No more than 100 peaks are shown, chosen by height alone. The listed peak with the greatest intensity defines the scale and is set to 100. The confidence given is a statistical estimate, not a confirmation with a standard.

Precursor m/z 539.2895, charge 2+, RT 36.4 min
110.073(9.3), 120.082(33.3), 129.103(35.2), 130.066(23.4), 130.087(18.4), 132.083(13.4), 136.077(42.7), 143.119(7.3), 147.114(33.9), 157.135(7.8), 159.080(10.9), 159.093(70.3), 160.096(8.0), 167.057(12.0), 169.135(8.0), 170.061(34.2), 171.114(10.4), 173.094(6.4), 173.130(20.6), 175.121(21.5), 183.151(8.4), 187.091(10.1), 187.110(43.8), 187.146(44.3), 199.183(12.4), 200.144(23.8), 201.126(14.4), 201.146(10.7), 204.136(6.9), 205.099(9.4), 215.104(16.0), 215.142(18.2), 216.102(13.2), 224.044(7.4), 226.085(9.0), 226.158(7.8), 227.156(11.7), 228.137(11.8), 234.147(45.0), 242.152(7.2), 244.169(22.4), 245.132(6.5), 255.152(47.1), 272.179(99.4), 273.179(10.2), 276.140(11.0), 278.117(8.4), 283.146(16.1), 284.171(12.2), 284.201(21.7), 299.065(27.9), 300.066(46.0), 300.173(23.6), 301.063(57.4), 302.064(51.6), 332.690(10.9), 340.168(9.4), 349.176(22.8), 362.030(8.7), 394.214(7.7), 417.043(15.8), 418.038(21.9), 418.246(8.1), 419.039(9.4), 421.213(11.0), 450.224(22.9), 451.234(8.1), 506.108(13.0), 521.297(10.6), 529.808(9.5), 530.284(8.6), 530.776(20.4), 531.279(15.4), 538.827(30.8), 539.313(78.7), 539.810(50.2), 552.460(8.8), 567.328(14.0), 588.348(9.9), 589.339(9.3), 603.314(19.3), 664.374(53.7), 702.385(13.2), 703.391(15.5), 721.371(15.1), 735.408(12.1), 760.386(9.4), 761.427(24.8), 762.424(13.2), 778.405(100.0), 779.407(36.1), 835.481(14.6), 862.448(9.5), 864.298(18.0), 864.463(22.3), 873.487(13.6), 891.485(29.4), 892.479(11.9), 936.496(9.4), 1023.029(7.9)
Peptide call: WLGGTLTN[+0.9840]SK
Match probability: 99%
Could also be: nothing close
Molecular formula: C48H76N12O16; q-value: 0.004
Peaks accounted for: {"129.103": "y(1)-H2O", "130.087": "y(1)-NH3", "147.114": "y(1)", "159.093": "imm W", "160.096": "imm W isotope", "216.102": "internal-GGT", "228.137": "internal-LGG", "234.147": "y(2)", "272.179": "a(2)", "273.179": "a(2) isotope", "300.173": "b(2)", "349.176": "y(3)", "450.224": "y(4)", "530.284": "p-H2O 2+", "530.776": "p-NH3 2+", "531.279": "p-NH3 2+ isotope", "721.371": "y(7)", "760.386": "y(8)-H2O", "778.405": "y(8)", "779.407": "y(8) isotope", "873.487": "y(9)-H2O", "891.485": "y(9)"}

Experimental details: Enzyme: trypsin. Fragmentation: HCD; instrument: Orbitrap Fusion.